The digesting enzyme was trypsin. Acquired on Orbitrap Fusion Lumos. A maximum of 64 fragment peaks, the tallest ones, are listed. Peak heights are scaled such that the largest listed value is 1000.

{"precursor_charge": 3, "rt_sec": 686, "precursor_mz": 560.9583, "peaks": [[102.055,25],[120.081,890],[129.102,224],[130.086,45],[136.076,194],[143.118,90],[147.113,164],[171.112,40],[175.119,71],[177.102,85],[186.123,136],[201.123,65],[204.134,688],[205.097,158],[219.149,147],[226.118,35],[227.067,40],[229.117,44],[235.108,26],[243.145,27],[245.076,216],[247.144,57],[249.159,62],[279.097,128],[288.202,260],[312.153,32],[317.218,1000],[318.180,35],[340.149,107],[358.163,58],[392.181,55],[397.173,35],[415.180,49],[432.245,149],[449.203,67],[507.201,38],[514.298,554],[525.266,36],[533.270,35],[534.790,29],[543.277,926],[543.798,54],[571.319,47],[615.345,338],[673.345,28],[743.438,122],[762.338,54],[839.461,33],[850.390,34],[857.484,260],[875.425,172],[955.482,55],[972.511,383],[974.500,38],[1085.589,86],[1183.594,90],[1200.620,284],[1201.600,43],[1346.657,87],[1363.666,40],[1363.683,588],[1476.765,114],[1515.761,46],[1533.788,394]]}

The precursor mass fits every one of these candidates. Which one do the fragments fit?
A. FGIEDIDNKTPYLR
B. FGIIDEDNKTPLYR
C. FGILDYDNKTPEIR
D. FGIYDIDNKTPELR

Selected: D, FGIYDIDNKTPELR. b and y ions with a match: 7 for A, 6 for B, 12 for C and 14 for D.

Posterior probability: 0.99
Fragment matches: immonium E (102.055) | immonium F (120.081) | immonium Y (136.076) | int GI-CO (143.118) | int GI (171.112) | y1 (175.119) | a2 (177.102) | int DI-CO (201.123) | b2 (205.097) | int DI (229.117) | int NK (243.145) | int YD (279.097) | y2 (288.202) | b3 (318.180) | int IYD (392.181) | int GIYD (449.203) | y4 (514.298) | y9-NH3 2+ (534.790) | y5 (615.345) | y11-H2O 2+ (673.345) | y6 (743.438) | y7 (857.484) | y8-NH3 (955.482) | y8 (972.511) | y9 (1085.589) | y10-NH3 (1183.594) | y10 (1200.620) | y11-NH3 (1346.657) | y11 (1363.683) | y12 (1476.765) | y13 (1533.788)